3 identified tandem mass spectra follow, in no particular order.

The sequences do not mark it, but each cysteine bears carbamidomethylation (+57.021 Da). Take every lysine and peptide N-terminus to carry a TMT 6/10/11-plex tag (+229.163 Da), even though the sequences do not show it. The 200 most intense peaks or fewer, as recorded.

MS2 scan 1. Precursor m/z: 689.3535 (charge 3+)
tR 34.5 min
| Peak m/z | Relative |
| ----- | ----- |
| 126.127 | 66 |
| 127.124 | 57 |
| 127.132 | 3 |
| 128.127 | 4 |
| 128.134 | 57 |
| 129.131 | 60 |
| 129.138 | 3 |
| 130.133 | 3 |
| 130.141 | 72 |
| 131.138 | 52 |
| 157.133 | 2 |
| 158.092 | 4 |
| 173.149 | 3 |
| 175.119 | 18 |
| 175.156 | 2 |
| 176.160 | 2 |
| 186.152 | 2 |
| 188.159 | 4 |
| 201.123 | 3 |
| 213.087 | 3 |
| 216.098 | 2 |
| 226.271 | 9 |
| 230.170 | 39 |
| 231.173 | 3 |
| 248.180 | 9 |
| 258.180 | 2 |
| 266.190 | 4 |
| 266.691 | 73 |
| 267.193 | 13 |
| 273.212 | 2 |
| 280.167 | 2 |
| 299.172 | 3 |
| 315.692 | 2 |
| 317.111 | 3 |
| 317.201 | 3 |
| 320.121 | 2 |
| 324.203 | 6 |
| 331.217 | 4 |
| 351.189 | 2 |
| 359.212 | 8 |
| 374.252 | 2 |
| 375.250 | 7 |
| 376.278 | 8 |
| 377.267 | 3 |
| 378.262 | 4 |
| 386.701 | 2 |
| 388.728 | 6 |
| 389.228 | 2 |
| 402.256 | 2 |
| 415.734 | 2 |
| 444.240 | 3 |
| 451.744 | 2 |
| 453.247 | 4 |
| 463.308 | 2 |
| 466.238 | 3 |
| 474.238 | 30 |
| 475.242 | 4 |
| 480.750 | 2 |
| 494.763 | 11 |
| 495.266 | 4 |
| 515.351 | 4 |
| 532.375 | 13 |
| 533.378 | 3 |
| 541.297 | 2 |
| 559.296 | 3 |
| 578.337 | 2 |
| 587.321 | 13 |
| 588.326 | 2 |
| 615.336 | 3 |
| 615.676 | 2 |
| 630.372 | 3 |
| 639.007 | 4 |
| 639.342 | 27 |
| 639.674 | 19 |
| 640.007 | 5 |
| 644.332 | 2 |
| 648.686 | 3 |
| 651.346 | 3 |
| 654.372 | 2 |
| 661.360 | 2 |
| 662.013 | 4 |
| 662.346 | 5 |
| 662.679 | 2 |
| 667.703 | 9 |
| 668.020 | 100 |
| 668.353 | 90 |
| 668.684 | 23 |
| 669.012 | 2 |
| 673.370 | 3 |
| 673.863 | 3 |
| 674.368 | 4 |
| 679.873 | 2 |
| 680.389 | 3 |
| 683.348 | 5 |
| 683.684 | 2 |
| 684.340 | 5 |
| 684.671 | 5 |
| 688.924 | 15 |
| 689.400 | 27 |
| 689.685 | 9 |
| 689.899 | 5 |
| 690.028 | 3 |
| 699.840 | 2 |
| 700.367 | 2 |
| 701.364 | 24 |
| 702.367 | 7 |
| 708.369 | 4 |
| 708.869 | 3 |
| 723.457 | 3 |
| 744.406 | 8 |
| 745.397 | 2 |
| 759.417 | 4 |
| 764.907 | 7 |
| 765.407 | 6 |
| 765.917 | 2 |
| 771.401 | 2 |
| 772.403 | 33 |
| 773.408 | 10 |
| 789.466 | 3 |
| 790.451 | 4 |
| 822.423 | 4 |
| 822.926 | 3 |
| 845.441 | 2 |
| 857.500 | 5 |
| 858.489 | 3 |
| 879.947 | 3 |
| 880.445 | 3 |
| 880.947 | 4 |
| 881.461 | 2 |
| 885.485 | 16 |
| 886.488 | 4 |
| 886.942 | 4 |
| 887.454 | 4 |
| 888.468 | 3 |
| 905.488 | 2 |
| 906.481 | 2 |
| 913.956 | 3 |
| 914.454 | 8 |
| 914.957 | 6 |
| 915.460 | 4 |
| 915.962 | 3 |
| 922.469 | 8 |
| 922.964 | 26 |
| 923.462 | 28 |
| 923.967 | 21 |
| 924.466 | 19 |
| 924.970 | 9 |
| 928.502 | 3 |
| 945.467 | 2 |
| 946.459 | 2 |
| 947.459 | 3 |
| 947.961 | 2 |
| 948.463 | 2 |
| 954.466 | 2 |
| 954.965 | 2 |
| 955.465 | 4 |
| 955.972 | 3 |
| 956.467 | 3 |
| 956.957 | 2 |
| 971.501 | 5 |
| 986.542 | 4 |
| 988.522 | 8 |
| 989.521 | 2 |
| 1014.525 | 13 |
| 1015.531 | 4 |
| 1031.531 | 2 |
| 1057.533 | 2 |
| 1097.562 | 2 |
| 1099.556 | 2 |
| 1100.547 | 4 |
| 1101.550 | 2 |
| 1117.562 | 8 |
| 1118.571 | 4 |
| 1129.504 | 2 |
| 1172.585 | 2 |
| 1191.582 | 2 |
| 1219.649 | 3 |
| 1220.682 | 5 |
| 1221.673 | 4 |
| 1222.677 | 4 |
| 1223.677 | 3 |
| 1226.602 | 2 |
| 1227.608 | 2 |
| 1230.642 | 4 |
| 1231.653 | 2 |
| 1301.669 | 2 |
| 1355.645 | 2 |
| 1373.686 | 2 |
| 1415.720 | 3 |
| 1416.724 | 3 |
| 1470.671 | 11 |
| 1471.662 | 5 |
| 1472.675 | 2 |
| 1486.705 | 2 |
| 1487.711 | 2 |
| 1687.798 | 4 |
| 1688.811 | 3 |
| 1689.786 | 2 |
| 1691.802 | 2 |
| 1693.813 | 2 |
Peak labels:
mz,ion
126.13,reporter
127.12,reporter
127.13,reporter
128.13,reporter
128.13,reporter
129.13,reporter
129.14,reporter
130.13,reporter
130.14,reporter
131.14,reporter
158.09,y(1)-NH3
175.12,y(1)
230.17,whole tag
231.17,whole tag M+1
258.18,y(2)-NH3(2+)
266.69,y(2)(2+)
267.19,y(2)(2+) M+1
299.17,int INA
315.69,y(3)-NH3(2+)
324.20,y(3)(2+)
331.22,a(1)
359.21,b(1)
388.73,y(4)(2+)
389.23,y(4)(2+) M+1
444.24,y(5)-H2O(2+)
453.25,y(5)(2+)
474.24,b(2)
475.24,b(2) M+1
515.35,y(2)-NH3
532.38,y(2)
533.38,y(2) M+1
587.32,b(3)
588.33,b(3) M+1
630.37,y(3)-NH3
651.35,y(9)-CH4SO(2+)
668.02,precursor-CH4SO(3+)
668.35,precursor-CH4SO(3+) M+1
668.68,precursor-CH4SO(3+) M+2
673.37,a(4)
683.35,y(9)(2+)
684.34,b(4)-NH3
701.36,b(4)
702.37,b(4) M+1
744.41,a(5)
759.42,y(4)-NH3
772.40,b(5)
773.41,b(5) M+1
885.49,b(6)
886.49,b(6) M+1
905.49,y(5)
988.52,y(6)-CH4SO
989.52,y(6)-CH4SO M+1
1014.53,b(7)
1015.53,b(7) M+1
1097.56,b(8)-CH4SO
1117.56,y(7)-CH4SO
1118.57,y(7)-CH4SO M+1
1226.60,b(9)-CH4SO
1227.61,b(9)-CH4SO M+1
1230.64,y(8)-CH4SO
1231.65,y(8)-CH4SO M+1
1355.65,b(10)-CH4SO
1415.72,y(10)-CH4SO
1416.72,y(10)-CH4SO M+1
1470.67,b(11)-CH4SO
Call: EDINAIEM[+15.9949]EEDKR (very high, 99%)
Mass error: -0.8 ppm

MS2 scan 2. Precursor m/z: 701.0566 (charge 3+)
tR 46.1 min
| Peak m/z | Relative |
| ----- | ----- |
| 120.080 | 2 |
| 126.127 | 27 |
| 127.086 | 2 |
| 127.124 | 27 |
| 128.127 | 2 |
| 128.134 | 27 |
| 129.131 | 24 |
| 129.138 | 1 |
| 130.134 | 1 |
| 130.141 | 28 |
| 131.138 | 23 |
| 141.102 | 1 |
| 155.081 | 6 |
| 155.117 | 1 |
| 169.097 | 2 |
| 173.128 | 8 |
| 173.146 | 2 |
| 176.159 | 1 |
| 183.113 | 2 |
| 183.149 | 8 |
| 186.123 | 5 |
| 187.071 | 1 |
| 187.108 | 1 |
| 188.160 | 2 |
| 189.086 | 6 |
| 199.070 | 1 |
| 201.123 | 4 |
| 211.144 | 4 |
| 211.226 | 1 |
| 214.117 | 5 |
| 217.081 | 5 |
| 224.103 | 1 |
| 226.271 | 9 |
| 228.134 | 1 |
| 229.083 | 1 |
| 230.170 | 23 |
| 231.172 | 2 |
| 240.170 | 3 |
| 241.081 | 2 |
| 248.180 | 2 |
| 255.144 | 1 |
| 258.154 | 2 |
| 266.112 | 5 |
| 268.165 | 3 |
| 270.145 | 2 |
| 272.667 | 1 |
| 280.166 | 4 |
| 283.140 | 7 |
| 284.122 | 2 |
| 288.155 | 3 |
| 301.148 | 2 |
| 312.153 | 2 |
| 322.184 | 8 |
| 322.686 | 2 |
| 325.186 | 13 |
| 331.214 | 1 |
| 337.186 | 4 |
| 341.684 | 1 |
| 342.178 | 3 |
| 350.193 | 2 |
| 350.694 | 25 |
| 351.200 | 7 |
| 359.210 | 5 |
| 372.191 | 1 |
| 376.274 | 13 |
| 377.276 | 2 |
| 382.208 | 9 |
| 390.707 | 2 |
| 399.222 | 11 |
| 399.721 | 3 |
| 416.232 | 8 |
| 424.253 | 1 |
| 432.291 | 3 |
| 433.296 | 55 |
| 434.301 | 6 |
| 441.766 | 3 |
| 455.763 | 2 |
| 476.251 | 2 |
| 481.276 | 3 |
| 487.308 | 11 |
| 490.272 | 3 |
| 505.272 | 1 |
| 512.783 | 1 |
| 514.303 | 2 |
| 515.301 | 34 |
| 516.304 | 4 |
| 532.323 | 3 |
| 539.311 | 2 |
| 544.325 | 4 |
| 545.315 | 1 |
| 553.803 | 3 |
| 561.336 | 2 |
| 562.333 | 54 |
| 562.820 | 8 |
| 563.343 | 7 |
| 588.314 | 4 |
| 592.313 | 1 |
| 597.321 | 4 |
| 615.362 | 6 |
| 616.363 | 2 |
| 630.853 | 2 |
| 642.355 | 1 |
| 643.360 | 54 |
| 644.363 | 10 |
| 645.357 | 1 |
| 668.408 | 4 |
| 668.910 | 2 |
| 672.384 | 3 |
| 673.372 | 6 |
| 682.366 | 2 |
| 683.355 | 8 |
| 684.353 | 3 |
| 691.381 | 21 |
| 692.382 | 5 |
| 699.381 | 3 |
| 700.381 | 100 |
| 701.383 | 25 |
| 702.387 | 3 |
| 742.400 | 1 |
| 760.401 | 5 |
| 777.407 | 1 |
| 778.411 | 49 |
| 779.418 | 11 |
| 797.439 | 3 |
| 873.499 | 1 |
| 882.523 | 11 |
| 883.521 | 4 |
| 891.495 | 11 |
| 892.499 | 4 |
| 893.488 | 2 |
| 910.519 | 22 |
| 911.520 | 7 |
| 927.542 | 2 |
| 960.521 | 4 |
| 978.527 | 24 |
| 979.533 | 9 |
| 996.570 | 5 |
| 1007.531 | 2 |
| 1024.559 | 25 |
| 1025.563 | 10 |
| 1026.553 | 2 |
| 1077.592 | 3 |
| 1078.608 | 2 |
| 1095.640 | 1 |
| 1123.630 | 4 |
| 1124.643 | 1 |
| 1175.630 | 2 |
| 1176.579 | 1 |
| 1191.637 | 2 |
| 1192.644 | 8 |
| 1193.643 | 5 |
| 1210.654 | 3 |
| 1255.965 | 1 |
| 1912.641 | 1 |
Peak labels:
mz,ion
126.13,reporter
127.09,int GP-CO
127.12,reporter
128.13,reporter
128.13,reporter
129.13,reporter
129.14,reporter
130.13,reporter
130.14,reporter
131.14,reporter
155.08,int GP
169.10,int VS-H2O
173.13,int SL-CO
183.11,int SL-H2O
183.15,int PL-CO
186.12,int NV-CO
187.07,int EG
187.11,int VS
189.09,int SE-CO
199.07,int SE-H2O
201.12,int SL
211.14,int PL
214.12,int NV
217.08,int SE
228.13,int VQ
230.17,whole tag
231.17,whole tag M+1
268.17,int GPL
270.15,int SLS-H2O
272.67,y(3)-H2O(2+)
283.14,int QGP
288.16,int SLS
301.15,int NVS
325.19,int PLN
331.21,a(1)
337.19,y(4)-H2O(2+)
342.18,int GVQG
359.21,b(1)
376.27,y(1)
377.28,y(1) M+1
382.21,int VQGP
416.23,b(2)
424.25,int PLNV
433.30,y(2)
434.30,y(2) M+1
487.31,a(3)
515.30,b(3)
516.30,b(3) M+1
544.33,y(3)-H2O
545.32,y(3)-NH3
562.33,y(3)
615.36,a(4)
616.36,a(4) M+1
643.36,b(4)
644.36,b(4) M+1
673.37,y(4)-H2O
682.37,b(5)-H2O
683.36,b(5)-NH3
684.35,b(5)-NH3 M+1
691.38,y(4)
692.38,y(4) M+1
760.40,y(5)-H2O
778.41,y(5)
779.42,y(5) M+1
797.44,b(6)
882.52,a(7)
883.52,a(7) M+1
891.50,y(6)
892.50,y(6) M+1
893.49,b(7)-NH3
910.52,b(7)
911.52,b(7) M+1
960.52,y(7)-H2O
978.53,y(7)
979.53,y(7) M+1
996.57,a(8)
1007.53,b(8)-NH3
1024.56,b(8)
1025.56,b(8) M+1
1077.59,y(8)
1123.63,b(9)
1124.64,b(9) M+1
1191.64,y(9)
1192.64,b(10)-H2O
1193.64,b(10)-H2O M+1
1210.65,b(10)
Call: EGVQGPLNVSLSEEGK (very high, 99%)
Mass error: +0.5 ppm

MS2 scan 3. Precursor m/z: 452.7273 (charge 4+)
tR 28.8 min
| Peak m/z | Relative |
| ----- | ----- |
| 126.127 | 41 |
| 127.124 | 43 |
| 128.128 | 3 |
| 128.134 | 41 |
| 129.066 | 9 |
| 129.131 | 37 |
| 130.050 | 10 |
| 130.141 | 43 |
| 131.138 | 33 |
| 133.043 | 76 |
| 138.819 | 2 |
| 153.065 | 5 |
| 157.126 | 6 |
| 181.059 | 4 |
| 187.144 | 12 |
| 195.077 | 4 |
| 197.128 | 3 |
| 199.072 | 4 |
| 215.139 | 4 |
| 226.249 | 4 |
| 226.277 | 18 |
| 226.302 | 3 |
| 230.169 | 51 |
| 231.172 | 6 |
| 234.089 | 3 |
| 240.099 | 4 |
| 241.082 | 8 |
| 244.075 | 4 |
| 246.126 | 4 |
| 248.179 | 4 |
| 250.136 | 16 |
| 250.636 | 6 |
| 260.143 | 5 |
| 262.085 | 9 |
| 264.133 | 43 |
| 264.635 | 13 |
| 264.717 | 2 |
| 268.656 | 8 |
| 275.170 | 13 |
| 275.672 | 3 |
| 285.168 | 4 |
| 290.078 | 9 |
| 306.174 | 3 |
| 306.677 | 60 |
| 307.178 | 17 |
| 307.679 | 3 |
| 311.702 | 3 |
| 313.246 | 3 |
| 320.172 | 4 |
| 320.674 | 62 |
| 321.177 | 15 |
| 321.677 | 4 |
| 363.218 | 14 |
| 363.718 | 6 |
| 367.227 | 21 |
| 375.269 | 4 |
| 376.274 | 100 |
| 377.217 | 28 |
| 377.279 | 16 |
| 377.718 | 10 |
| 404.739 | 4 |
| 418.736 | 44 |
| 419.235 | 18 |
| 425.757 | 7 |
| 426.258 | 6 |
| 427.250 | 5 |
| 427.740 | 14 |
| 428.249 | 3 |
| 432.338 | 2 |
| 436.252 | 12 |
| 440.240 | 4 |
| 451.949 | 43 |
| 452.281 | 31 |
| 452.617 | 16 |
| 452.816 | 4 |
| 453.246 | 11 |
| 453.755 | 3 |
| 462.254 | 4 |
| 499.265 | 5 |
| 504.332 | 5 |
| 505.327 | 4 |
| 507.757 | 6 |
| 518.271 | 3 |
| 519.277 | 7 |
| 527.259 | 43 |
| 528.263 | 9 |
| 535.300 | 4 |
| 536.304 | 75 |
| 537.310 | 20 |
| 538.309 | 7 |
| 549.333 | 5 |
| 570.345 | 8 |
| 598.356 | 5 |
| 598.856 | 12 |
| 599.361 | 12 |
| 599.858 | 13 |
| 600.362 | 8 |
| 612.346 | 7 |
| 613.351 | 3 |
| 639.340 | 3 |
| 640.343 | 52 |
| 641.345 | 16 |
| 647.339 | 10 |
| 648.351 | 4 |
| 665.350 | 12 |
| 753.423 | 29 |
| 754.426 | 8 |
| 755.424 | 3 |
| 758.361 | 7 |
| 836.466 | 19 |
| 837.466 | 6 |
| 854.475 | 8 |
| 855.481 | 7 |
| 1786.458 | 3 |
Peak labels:
mz,ion
126.13,reporter
127.12,reporter
128.13,reporter
128.13,reporter
129.13,reporter
130.14,reporter
131.14,reporter
133.04,imm(C(cam))
187.14,int LT-CO
197.13,int LT-H2O
215.14,int LT
230.17,whole tag
231.17,whole tag M+1
234.09,int TC-CO
244.08,int TC-H2O
260.14,y(2)-NH3(2+)
262.09,int TC
264.13,b(2)(2+)
264.64,b(2)(2+) M+1
268.66,y(2)(2+)
290.08,int CE
320.67,b(3)(2+)
321.18,b(3)(2+) M+1
321.68,b(3)(2+) M+2
367.23,b(1)
376.27,y(1)
377.22,b(4)(2+)
377.28,y(1) M+1
377.72,b(4)(2+) M+1
418.74,b(5)-H2O(2+)
419.24,b(5)-H2O(2+) M+1
427.74,b(5)(2+)
499.27,a(2)
507.76,b(6)(2+)
519.28,y(2)-NH3
527.26,b(2)
528.26,b(2) M+1
536.30,y(2)
537.31,y(2) M+1
538.31,y(2) M+2
612.35,a(3)
613.35,a(3) M+1
640.34,b(3)
641.35,b(3) M+1
647.34,y(3)-H2O
665.35,y(3)
753.42,b(4)
754.43,b(4) M+1
755.42,b(4) M+2
836.47,b(5)-H2O
837.47,b(5)-H2O M+1
854.48,b(5)
855.48,b(5) M+1
Call: HCLLTCEECK (very high, 99%)
Mass error: -1.7 ppm

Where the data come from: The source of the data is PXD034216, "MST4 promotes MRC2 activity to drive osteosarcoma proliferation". The sample was prepared from Homo sapiens. Sample conditions: strain: SaOS-2; material: osteosarcoma cells; tmt mix: MST4 overexpression and empty vector control, three replicates each. The enzyme used for digestion was trypsin. Note that the data were acquired on Orbitrap Fusion with HCD fragmentation.